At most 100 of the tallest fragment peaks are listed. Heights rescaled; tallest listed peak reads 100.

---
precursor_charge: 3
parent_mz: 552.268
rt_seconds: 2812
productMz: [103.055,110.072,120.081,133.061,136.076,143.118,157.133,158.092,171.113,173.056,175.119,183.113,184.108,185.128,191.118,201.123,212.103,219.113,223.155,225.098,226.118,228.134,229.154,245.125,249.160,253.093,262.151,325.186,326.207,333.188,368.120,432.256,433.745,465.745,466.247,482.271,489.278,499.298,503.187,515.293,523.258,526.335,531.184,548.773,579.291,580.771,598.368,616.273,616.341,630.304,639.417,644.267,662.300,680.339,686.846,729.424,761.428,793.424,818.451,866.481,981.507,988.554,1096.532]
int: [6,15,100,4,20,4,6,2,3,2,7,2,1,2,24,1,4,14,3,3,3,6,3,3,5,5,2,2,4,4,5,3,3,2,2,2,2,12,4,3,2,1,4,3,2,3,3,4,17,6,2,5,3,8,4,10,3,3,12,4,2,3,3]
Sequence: FALYDDHITM[Oxidation]VASR, confident
Mods: oxidation on M10
Theoretical neutral mass: 1653.7821 Da
Matched intensity: 73%
Bonds covered: 12 of 13
Protein: YbjN domain-containing protein (Synpcc7942_1412, Q31NC7)
Position in protein: 106-119
Species: Synechococcus elongatus
Order taken from the database: F1-A2
Assignments:
ion	m/z
imm(H)	110.072
imm(F)	120.081
imm(Y)	136.076
int AL-CO	157.133
y1-NH3	158.092
y1	175.119
int AL	185.128
a2	191.118
b2	219.113
int DH-CO	225.098
y2-NH3	245.125
int DH	253.093
y2	262.151
y3	333.188
int DDH	368.120
y4	432.256
y8-CH4SO++	433.745
y8++	465.745
y5-CH4SO	515.293
y9++	523.258
int YDDH	531.184
y10-CH4SO++	548.773
y5	579.291
y10++	580.771
y6-CH4SO	616.341
y11-CH4SO++	630.304
y11++	662.300
y6	680.339
y7-CH4SO	729.424
y7	793.424
y8-CH4SO	866.481
y9-CH4SO	981.507
y10-CH4SO	1096.532
Another precursor seems to contribute: LGIGYVPQVR [z=2] - b2 171.113, y4 499.298, y5 598.368, y6 761.428, y7 818.451, y9 988.554

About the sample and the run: The sample was sourced from Synechococcus elongatus PCC 7942 = FACHB-805. The study examines how thylakoid membranes and photosynthetic complexes are formed in the cyanobacterium Synechococcus elongatus PCC 7942. Thylakoid biogenesis was modulated by light: cultures were grown 14 days under growth light or high light, then the high-light culture was moved to low light for 5 days. Thylakoid membrane proteomes were compared across these stages by label-free quantification. Isolated thylakoid membranes digested in-solution with trypsin (Rapigest, ammonium bicarbonate), C18 StageTip desalting; nanoLC-MS/MS on a Q Exactive in data-dependent top-10 mode; label-free quantification in Progenesis QI. The sample: strain: PCC 7942; material: isolated thylakoid membranes; genotype: wild type; medium: BG11; treatment: growth light (40 µmol photons m-2 s-1); time: 14 days. Cleaved with trypsin. Measurements were performed with Q Exactive as the instrument.